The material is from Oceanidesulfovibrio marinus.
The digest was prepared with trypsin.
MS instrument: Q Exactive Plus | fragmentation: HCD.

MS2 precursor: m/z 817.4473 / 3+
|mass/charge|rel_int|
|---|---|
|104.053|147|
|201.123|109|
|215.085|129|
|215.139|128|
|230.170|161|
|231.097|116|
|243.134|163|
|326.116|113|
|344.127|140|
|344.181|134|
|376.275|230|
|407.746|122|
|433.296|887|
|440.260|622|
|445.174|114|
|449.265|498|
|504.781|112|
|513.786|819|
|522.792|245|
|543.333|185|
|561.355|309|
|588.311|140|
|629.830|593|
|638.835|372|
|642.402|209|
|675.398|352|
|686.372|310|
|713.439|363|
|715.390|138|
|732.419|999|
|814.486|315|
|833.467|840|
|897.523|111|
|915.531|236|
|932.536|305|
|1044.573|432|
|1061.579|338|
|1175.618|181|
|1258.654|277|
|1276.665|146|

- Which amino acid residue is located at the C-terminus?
  Residue: lysine (K).

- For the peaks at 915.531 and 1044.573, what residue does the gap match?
  Here the gap is 129.042, a match for glutamate (E) with its residue mass of 129.043.

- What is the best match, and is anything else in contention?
  [+229.1629]-VVDVATTEMTIEVTGNQGK[+229.1629] 0.99

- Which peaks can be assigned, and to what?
  732.419 [y5], 433.296 [y2], 833.467 [y6], 1044.573 [b8], 713.439 [b5], 675.398 [y4], 1061.579 [y8], 814.486 [b6], 561.355 [y3], 932.536 [y7], 1258.654 [b10-H2O], 915.531 [b7], 376.275 [y1], 642.402 [b4], 543.333 [b3], 1175.618 [b9], 243.134 [IE internal], 230.170 [whole tag], 104.053 [immonium M], 1276.665 [b10], 715.390 [y5-NH3], 344.181 [TIE internal], 215.139 [TI internal], 231.097 [TE internal], 897.523 [b7-H2O], 201.123 [VT internal]

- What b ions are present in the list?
  b3, b4, b5, b6, b7, b8, b9 and b10.

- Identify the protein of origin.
  Acetolactate synthase small subunit (ilvN, A0A6M4X4Z3), residues 112 to 130.